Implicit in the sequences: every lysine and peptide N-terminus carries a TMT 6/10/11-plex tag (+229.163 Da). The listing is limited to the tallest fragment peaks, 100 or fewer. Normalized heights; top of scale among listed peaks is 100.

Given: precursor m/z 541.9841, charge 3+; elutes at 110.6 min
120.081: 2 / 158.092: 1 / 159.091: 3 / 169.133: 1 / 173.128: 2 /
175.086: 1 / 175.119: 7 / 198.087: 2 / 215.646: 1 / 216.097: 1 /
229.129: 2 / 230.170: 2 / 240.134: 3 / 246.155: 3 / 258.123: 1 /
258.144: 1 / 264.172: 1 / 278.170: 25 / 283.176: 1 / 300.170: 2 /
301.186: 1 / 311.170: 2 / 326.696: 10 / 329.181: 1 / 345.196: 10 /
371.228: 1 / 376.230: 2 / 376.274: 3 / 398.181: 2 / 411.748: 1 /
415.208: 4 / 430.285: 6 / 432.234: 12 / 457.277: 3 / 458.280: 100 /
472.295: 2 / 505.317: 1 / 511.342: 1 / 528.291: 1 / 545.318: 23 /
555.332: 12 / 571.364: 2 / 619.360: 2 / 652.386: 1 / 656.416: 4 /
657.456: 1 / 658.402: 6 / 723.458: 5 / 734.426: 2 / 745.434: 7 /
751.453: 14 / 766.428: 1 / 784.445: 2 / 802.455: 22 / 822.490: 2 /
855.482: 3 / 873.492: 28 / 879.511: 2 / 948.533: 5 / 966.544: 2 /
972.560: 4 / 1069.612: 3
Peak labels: 158.09 is y1-NH3, 159.09 is imm. W, 175.12 is y1, 198.09 is int(AGS-H2O), 216.10 is int(AGS), 229.13 is y2-NH3, 230.17 is whole tag, 240.13 is int(GSI-H2O), 246.16 is y2, 258.12 is int(WA), 258.14 is int(GSI), 300.17 is int(IW), 329.18 is int(AGSI), 345.20 is b1, 371.23 is int(GSII), 415.21 is y3-NH3, 430.29 is a2, 432.23 is y3, 458.28 is b2, 528.29 is y4-NH3, 545.32 is y4, 555.33 is b3, 652.39 is b4, 658.40 is y5, 723.46 is a5, 745.43 is y6, 751.45 is b5, 784.45 is y7-H2O, 802.46 is y7, 822.49 is b6, 855.48 is y8-H2O, 873.49 is y8, 879.51 is b7, 948.53 is b8-H2O, 966.54 is b8, 972.56 is y9, 1069.61 is y10
Proposed sequence: DLPPVAGSIIWAR (confident, 99%)
Modified residues: only the fixed ones; Molecular formula: C73[13C]4H123N18[15N]O19; Precursor mass error: -2.6 ppm; Matched intensity: 80%; Cleavages seen: 12 of 12; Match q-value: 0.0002; Protein match: Dynein heavy chain, cytoplasmic (Dhc64C, P37276); Organism: Drosophila melanogaster; Observed mass: 1622.930 Da

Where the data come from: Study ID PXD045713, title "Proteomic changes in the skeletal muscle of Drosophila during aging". The sample analysed here came from Drosophila melanogaster. Experimental condition: run type: fraction series; strain: w1118; material: thorax (skeletal muscle), male; mixed conditions: age 1 week and 8 weeks; fraction: 1. Digest: trypsin. Instrument used: Orbitrap Fusion. Fragmentation used: HCD.